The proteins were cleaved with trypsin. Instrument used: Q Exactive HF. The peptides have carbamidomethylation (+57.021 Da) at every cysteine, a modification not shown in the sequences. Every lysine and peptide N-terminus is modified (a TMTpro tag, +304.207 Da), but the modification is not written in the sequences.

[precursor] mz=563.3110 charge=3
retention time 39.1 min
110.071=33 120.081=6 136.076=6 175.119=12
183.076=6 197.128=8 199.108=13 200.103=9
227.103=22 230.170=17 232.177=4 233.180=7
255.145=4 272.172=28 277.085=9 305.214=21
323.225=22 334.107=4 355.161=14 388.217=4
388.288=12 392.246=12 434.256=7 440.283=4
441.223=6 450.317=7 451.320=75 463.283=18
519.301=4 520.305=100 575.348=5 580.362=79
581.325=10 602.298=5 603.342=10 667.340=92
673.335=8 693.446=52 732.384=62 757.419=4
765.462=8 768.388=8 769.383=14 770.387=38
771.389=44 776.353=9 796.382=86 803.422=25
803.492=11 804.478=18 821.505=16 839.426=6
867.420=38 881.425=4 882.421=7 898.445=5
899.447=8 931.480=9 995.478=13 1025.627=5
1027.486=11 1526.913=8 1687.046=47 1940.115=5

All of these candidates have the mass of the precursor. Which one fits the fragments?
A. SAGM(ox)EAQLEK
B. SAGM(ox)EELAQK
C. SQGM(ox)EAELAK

A, that is, SAGM(ox)EAQLEK. Matched b and y fragment ions: 11 for A, 6 for B and 3 for C.

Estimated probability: 0.99
Annotation:
mz,ion
520.305,b3
667.340,b4
796.382,b5
580.362,y2
451.320,y1
732.384,b5-CH4SO
693.446,y3
867.420,b6
803.422,b6-CH4SO
305.214,cleaved tag
804.478,y4-NH3
463.283,b2
821.505,y4
995.478,b7
392.246,b1
803.492,y4-H2O
603.342,b4-CH4SO
200.103,AQ internal
277.085,M(ox)E internal
931.480,b7-CH4SO
768.388,a5
839.426,a6
334.107,GM(ox)E internal